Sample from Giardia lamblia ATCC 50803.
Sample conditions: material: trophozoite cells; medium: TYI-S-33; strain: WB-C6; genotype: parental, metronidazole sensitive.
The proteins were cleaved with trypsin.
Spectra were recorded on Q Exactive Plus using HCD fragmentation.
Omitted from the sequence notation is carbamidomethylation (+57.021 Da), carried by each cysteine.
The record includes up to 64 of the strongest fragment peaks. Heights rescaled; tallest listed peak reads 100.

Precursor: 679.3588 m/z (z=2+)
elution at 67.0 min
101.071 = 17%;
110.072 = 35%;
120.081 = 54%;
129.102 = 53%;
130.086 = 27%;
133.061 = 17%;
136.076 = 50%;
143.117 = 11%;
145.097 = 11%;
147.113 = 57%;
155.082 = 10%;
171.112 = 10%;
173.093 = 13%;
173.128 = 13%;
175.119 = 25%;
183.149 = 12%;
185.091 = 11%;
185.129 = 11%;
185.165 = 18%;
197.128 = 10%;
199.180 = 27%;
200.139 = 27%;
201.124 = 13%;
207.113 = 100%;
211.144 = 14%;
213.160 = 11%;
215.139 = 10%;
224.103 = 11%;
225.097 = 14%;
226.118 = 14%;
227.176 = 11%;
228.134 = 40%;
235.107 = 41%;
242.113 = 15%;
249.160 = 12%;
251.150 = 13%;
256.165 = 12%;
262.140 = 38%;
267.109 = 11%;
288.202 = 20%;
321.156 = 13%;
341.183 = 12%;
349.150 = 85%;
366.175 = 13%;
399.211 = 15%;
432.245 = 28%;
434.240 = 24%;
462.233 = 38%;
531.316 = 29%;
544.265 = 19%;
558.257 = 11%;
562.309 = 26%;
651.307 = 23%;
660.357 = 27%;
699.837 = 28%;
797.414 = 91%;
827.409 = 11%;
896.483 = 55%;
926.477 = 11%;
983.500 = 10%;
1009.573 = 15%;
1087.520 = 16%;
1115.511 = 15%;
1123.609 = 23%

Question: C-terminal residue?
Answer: Lysine [K].

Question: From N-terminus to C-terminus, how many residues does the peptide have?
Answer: The peptide is 12 residues long.

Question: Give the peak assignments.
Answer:
  110.072 immonium H
  120.081 immonium F
  129.102 y1-18
  130.086 y1-17
  143.117 int. GL-28
  147.113 y1
  171.112 int. GL
  185.165 int. LV-28
  200.139 int. NL-28
  207.113 a2
  213.160 int. LV
  228.134 int. NL
  235.107 b2
  262.140 y2
  267.109 int. HE
  321.156 a3
  349.150 b3
  366.175 int. VHE
  399.211 y7^2
  432.245 y4
  434.240 a4
  462.233 b4
  531.316 y5
  562.309 y10^2
  660.357 y6
  797.414 y7
  827.409 b7
  896.483 y8
  926.477 b8
  983.500 b9
  1009.573 y9
  1123.609 y10

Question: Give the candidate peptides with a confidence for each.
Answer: SFNLVHEVGLDK
Confidence: 99%

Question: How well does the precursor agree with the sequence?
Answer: Calculation gives m/z 679.3592, hence an error of -0.5 ppm.

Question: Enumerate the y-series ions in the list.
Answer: y1, y2, y4, y5, y6, y7, y8, y9 and y10.